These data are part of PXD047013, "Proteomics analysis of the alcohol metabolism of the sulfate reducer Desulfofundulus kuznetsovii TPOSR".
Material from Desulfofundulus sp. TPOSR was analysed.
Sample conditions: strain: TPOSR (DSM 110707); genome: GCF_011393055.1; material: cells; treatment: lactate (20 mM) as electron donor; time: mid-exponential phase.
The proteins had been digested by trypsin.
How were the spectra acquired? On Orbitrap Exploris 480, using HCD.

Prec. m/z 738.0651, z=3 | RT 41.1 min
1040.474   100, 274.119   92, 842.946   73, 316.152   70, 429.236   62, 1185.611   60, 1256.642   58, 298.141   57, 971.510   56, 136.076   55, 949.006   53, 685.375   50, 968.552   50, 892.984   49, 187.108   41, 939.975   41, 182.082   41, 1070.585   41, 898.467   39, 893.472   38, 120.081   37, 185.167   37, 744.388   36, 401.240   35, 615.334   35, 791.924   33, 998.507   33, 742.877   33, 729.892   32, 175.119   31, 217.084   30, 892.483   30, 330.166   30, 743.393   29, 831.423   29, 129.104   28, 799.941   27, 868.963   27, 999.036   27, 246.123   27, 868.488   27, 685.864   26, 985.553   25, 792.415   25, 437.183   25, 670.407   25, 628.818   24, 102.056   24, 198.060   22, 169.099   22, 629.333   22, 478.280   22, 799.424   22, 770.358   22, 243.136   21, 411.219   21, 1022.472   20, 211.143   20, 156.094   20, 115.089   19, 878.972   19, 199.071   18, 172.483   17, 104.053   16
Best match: VSELVSLDLADVNLEHGFVR, probability 0.99
Calculated monoisotopic mass: 2211.1535 Da | Mass error: +9.0 ppm | Explained intensity: 50% | Bonds covered: 14 of 19 | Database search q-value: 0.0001 | From protein: Tyrosine recombinase XerD (xerD, A0A1M6I806) | Position in protein: 146-165 | Observed mass: 2211.173 Da
Fragment assignments: 102.056 = immonium E | 120.081 = immonium F | 169.099 = b2-H2O | 175.119 = y1 | 187.108 = b2 | 199.071 = SE-H2O internal | 217.084 = SE internal | 243.136 = EL internal | 298.141 = b3-H2O | 316.152 = b3 | 330.166 = SEL internal | 401.240 = a4 | 411.219 = b4-H2O | 429.236 = b4 | 478.280 = y4 | 615.334 = b6 | 628.818 = y11²⁺ | 685.375 = y12²⁺ | 742.877 = y13²⁺ | 744.388 = y6 | 799.424 = y14²⁺ | 842.946 = y15²⁺ | 892.483 = y16²⁺ | 892.984 = y16²⁺ 13C | 949.006 = y17²⁺ | 971.510 = y8 | 1070.585 = y9 | 1185.611 = y10 | 1256.642 = y11